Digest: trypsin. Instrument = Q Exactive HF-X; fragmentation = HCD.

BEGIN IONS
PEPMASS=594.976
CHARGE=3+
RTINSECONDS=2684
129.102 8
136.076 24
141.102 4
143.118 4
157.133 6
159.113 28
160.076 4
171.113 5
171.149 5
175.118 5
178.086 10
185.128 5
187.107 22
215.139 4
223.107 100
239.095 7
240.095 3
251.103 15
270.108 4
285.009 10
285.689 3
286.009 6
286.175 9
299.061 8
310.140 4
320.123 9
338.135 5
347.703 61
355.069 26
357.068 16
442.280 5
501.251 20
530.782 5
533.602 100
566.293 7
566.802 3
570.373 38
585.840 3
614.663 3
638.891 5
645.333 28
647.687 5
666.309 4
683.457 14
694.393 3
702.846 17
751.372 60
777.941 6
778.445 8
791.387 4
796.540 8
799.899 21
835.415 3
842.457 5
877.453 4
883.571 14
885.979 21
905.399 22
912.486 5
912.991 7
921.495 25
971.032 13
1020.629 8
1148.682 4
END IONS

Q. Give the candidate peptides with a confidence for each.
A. {"IAPPDGTAGPPDSRYIR": "99%"}

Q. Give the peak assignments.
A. 175.12 [y1], 694.39 [y5], 347.70 [y5(2+)], 530.78 [y9(2+)], 566.29 [y10(2+)], 645.33 [y12(2+)], 702.85 [y13(2+)], 751.37 [y14(2+)], 501.25 [y14(3+)], 799.90 [y15(2+)], 533.60 [y15(3+)], 835.42 [y16(2+)], 185.13 [b2], 877.45 [b10], 791.39 [y15-NH3(2+)], 157.13 [a2], 270.11 [int PDG], 310.14 [int PPD], 136.08 [imm(Y)]
Another precursor seems to contribute: SYSVVASEYDKQHSILPARVK, 4+, precursor 595.07. Ions: 251.10 [b2], 338.14 [b3], 570.37 [y5], 683.46 [y6], 796.54 [y7], 883.57 [y8], 1020.63 [y9], 1148.68 [y10]